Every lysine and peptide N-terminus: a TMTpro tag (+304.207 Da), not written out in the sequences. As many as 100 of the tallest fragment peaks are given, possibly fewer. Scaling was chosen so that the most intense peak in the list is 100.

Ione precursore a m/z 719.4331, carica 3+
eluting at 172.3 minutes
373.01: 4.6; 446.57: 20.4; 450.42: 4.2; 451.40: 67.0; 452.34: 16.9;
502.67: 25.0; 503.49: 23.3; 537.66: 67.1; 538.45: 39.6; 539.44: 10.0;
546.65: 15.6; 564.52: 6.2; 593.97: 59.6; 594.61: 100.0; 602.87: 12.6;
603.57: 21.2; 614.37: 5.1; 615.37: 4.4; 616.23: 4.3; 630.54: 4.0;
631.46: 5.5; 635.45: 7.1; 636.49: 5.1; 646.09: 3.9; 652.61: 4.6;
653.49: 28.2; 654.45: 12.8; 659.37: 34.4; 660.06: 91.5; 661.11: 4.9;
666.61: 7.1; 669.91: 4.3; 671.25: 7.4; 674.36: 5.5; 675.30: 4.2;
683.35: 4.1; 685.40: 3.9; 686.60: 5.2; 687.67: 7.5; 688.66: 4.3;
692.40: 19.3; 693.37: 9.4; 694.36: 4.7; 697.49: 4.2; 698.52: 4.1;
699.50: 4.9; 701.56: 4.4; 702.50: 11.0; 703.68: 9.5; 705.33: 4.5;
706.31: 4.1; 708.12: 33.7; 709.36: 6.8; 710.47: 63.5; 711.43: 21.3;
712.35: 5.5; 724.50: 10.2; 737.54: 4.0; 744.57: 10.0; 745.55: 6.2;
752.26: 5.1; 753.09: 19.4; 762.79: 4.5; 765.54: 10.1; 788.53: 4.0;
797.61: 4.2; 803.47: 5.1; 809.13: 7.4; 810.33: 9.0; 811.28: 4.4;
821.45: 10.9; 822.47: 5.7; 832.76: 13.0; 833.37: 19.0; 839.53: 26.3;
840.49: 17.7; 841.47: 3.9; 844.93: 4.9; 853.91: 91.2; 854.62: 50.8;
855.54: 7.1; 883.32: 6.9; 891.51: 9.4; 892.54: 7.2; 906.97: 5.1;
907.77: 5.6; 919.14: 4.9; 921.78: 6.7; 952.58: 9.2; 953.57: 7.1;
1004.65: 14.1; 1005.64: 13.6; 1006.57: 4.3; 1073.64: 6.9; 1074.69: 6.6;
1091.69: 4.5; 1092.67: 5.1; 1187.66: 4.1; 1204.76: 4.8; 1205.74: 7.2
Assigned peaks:
y1: 451.40
y2: 538.45
y3: 653.49
y4: 710.47
y5: 839.53
y6: 952.58
b3: 631.46
b4: 744.57
b5: 891.51
b6: 1004.65
b7: 1091.69
b7^2+: 546.65
b8: 1204.76
b8^2+: 602.87
b9^2+: 659.37
b12^2+: 810.33
b13^2+: 853.91
y3-H2O: 635.45
y4-H2O: 692.40
y5-H2O: 821.45
b7-H2O^2+: 537.66
b8-H2O^2+: 593.97
y1 13C: 452.34
y2 13C: 539.44
y3 13C: 654.45
y4-H2O 13C: 693.37
y4 13C: 711.43
b4 13C: 745.55
y5 13C: 840.49
y6 13C: 953.57
Candidates:
  VVQLFISLLEGDSK	near certain, 99%
Mods: only the fixed ones; Monoisotopic mass: 2155.2750 Da; From protein: U3 small nucleolar RNA-associated protein 25 homolog (UTP25, Q68CQ4); Location: 368-381; Organism: Homo sapiens; Neutral mass: 2155.277 Da; Stretches of unproven order: V1-Q3

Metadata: Taxonomy: Homo sapiens. Cleavage enzyme: trypsin. The fragmentation method was CID, and the measurements were made on Orbitrap Fusion Lumos. Fragment m/z values are accurate only to about 0.5.